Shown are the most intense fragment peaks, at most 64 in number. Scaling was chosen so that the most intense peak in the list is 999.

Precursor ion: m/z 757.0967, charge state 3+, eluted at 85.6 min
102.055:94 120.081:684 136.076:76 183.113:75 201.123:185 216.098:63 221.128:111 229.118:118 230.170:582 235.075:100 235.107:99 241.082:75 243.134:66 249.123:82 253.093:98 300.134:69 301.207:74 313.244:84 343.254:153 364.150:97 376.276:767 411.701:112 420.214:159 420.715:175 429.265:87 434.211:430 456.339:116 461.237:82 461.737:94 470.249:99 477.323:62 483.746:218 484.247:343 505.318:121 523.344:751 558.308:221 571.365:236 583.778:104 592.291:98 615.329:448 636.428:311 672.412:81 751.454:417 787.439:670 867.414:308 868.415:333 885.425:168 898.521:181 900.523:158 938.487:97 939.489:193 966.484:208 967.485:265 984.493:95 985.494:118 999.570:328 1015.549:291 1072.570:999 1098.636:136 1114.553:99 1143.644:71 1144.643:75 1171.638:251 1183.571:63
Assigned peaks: y(1) +K[TMT6plex] = 376.276 | y(2) +F = 523.344 | y(3) +L = 636.428 | y(4) +D = 751.454 | y(5) +F = 898.521 | y(6) +T = 999.570 | y(7) +V = 1098.636 | b(1) +[TMT6plex]-L = 343.254 | b(2) +L = 456.339 | b(3) +D = 571.365 | b(4) +T = 672.412 | b(5) +D = 787.439 | b(6) +L = 900.523 | b(7) +D = 1015.549 | b(8) +G = 1072.570 | b(9) +V = 1171.638 | a(9) = 1143.644 | int VT-H2O = 183.113 | int VT = 201.123 | int TF-CO = 221.128 | int LD = 229.118 | int TF = 249.123 | int TFD = 364.150 | Imm-F = 120.081 | tag ion = 230.170 | a(9) iso1 = 1144.643
ID: [TMT6plex]-LLDTDLDGVVTFDLFK[TMT6plex] [very strong, 99%]
Elemental formula: C100[13C]8H171N19[15N]2O31; Calculated monoisotopic mass: 2268.2659 Da; Matched intensity: 58%; Cleavages seen: 15 of 15; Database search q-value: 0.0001; Protein's organism: Mus musculus; Measured neutral mass: 2268.268 Da; Order not fixed by the main ion series: none

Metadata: Sample from Mus musculus. Recorded for this sample: strain: C57BL/6J; material: quadriceps muscle; extract: TiO2 phosphopeptide enrichment (acetyl-lysine flow-through); sex: male; mixed groups: young, aged, aged + Corylin, pooled reference. Enzymatic digestion was performed using trypsin. Source instrument: Orbitrap Fusion Lumos.